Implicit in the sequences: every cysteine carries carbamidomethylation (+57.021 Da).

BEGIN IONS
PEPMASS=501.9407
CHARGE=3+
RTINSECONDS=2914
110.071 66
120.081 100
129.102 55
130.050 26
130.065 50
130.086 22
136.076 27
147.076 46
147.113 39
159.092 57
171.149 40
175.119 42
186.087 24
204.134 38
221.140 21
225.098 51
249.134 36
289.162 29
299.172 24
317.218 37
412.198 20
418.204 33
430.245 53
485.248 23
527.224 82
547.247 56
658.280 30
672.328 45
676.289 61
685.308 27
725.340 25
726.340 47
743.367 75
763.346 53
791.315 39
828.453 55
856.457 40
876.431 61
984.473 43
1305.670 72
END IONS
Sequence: VVGHRDPAEIPWK
Probability: 0.90
Runners-up: none found
Chemical formula: C69H106N20O18 | Monoisotopic mass: 1502.7994 Da | Backbone bonds with an ion: 3 of 12 | Stretches of unproven order: G3-I10, P11-W12
Ion assignments: y1 147.113 | y3 430.245 | y11 1305.670 | y1-H2O 129.102 | y1-NH3 130.086 | a2 171.149 | Imm-H 110.071 | Imm-W 159.092

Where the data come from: The sample was digested using trypsin. Instrument of acquisition: Orbitrap Exploris 480.